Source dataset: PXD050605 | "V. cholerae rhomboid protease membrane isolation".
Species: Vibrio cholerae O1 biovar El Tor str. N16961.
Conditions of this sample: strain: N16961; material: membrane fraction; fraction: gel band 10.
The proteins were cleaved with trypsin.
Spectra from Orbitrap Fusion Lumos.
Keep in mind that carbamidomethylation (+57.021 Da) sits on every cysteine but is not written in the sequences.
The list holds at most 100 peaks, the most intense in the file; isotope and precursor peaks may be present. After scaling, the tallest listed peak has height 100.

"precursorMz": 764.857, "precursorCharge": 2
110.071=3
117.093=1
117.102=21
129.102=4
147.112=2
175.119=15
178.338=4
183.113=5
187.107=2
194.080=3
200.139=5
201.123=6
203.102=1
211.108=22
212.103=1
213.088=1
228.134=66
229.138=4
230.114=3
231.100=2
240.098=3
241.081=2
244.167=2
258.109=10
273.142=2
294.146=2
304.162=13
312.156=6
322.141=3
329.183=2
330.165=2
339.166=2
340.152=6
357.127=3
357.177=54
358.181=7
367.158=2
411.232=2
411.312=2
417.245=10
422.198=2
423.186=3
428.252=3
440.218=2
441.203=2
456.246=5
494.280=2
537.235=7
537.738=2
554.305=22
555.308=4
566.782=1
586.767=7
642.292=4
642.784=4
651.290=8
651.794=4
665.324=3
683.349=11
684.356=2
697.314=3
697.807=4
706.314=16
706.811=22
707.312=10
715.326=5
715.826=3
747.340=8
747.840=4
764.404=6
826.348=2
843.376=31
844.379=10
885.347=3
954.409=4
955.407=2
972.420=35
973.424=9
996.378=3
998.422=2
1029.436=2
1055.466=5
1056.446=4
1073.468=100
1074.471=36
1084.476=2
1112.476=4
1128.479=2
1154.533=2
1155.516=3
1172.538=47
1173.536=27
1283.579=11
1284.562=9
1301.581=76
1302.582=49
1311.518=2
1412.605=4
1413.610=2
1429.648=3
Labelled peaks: 175.119 -> y1, 304.162 -> y2, 417.245 -> y3, 554.305 -> y4, 683.349 -> y5, 843.376 -> y6, 972.420 -> y7, 1073.468 -> y8, 537.235 -> y8++, 1172.538 -> y9, 586.767 -> y9++, 1301.581 -> y10, 651.290 -> y10++, 1429.648 -> y11, 715.326 -> y11++, 228.134 -> b2, 357.177 -> b3, 456.246 -> b4, 1112.476 -> b9, 826.348 -> y6-NH3, 954.409 -> y7-H2O, 1055.466 -> y8-H2O, 1056.446 -> y8-NH3, 1154.533 -> y9-H2O, 1155.516 -> y9-NH3, 1283.579 -> y10-H2O, 1284.562 -> y10-NH3, 642.292 -> y10-H2O++, 642.784 -> y10-NH3++, 1412.605 -> y11-NH3, 706.314 -> y11-H2O++, 706.811 -> y11-NH3++, 211.108 -> b2-NH3, 339.166 -> b3-H2O, 340.152 -> b3-NH3, 200.139 -> a2, 329.183 -> a3, 428.252 -> a4, 1084.476 -> a9, 183.113 -> int(VT-H2O), 201.123 -> int(VT), 203.102 -> int(TE-CO), 213.088 -> int(TE-H2O), 230.114 -> int(QE-CO), 231.100 -> int(TE), 240.098 -> int(QE-H2O), 258.109 -> int(QE), 312.156 -> int(EVT-H2O), 330.165 -> int(EVT), 110.071 -> imm H, 229.138 -> b2 M+1, 358.181 -> b3 M+1, 537.738 -> y8++ M+1, 555.308 -> y4 M+1, 651.794 -> y10++ M+1, 684.356 -> y5 M+1, 707.312 -> y11-NH3++ M+1, 715.826 -> y11++ M+1, 844.379 -> y6 M+1, 955.407 -> y7-H2O M+1, 973.424 -> y7 M+1, 1074.471 -> y8 M+1, 1173.536 -> y9 M+1, 1302.582 -> y10 M+1, 1413.610 -> y11-NH3 M+1
Best match: VQEVTECEHIER, probability 99%
PTMs: only the fixed ones
Backbone bonds with an ion: 11 of 11
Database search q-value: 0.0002
From protein: Acetolactate synthase small subunit (VC_2482, Q9KP91)
Position in protein: 73-84
Species: Vibrio cholerae